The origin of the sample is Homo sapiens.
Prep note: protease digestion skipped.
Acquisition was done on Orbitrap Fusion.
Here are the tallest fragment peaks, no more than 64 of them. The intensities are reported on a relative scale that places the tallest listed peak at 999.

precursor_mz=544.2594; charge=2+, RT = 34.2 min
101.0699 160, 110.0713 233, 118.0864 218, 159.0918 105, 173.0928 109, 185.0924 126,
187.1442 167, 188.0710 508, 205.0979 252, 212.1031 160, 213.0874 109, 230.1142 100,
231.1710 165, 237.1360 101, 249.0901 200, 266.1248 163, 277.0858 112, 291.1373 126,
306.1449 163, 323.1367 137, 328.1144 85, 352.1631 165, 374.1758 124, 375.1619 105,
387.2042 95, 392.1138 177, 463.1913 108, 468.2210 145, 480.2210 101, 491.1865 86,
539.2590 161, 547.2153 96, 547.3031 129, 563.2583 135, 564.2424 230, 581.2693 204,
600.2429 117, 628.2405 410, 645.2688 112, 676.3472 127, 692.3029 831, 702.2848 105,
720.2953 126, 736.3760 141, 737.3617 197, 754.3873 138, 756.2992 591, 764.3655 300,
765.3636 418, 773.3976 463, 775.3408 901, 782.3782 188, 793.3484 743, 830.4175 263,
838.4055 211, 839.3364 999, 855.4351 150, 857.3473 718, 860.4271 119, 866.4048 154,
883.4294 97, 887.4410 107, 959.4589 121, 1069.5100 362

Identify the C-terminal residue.
V = valine.

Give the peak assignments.
101.0699  immonium Q
110.0713  immonium H
118.0864  y1+
213.0874  b2-CH4SO+
231.1710  y2+
249.0901  a2+
277.0858  b2+
328.1144  b3-CH4SO+
352.1631  internal DVH
392.1138  b3+
480.2210  internal DVHQ
491.1865  b4+
564.2424  b5-CH4SO+
600.2429  a5+
628.2405  b5+
692.3029  b6-CH4SO+
756.2992  b6+
793.3484  b7-CH4SO+
839.3364  b7-H2O+
857.3473  b7+

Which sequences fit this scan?
M(ox)EDVHQTLV 0.99
Probable second peptide in the scan: QEARAPETW, charge 2, m/z 544.26; its peaks: y1+ 205.0979, y2+ 306.1449, b7+ 782.3782, y7+ 830.4175, b8+ 883.4294, y8+ 959.4589